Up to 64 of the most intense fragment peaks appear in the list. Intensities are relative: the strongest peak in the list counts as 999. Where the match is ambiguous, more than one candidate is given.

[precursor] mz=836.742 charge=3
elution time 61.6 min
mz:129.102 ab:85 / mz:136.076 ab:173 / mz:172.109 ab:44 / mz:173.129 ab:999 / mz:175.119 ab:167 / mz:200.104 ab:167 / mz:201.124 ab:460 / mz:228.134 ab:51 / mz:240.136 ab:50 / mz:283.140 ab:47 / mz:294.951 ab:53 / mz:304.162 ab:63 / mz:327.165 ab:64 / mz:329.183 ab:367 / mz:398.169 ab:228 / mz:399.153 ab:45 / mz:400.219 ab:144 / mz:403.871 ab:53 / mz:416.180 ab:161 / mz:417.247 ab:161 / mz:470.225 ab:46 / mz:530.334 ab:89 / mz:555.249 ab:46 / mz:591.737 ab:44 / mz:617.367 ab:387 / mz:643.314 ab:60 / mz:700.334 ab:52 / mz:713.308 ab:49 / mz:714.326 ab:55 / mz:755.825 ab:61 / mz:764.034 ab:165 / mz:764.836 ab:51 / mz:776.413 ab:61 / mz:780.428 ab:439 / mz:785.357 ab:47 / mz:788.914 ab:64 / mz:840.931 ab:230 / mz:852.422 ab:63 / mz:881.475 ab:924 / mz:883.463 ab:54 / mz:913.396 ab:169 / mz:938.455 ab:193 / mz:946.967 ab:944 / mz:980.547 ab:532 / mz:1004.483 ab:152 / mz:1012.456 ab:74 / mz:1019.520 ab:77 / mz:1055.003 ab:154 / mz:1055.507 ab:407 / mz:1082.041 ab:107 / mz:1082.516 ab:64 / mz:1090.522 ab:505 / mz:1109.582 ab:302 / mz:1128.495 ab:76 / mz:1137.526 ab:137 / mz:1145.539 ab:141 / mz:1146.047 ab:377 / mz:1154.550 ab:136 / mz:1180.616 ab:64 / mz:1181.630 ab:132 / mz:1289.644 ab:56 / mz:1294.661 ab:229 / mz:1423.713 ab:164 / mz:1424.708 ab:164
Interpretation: TVQATDPDEKENAEVTYSLLER 0.99
Modifications: none
Elemental formula: C106H170N28O42
Theoretical neutral mass: 2507.2027 Da
Explained intensity: 78%
Bonds covered: 19 of 21
Species: Homo sapiens
Neutral mass: 2507.204 Da
Order not fixed by the main ion series: T1-V2, P7-D8
Identified fragments: 173.129 a2 | 946.967 y16^2+ | 881.475 y7 | 980.547 y8 | 1090.522 y19^2+ | 201.124 b2 | 780.428 y6 | 617.367 y5 | 1146.047 y20-NH3^2+ | 329.183 b3 | 1109.582 y9 | 840.931 y14^2+ | 1294.661 y11 | 938.455 y16-NH3^2+ | 136.076 imm. Y | 200.104 internal QA | 175.119 y1 | 1423.713 y12 | 1424.708 y12 13C | 416.180 internal QATD | 417.247 y3 | 1055.003 y18^2+ | 1004.483 y17^2+ | 400.219 b4 | 1145.539 y20-H2O^2+ | 1154.550 y20^2+ | 530.334 y4 | 1180.616 y10 | 304.162 y2 | 776.413 y13^2+ | 700.334 b13^2+ | 228.134 internal VQ | 764.836 b14^2+ | 713.308 internal PDEKEN | 470.225 internal PDEK | 172.109 internal QA-CO

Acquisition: Sample source (organism): Homo sapiens. Fragmentation technique: HCD.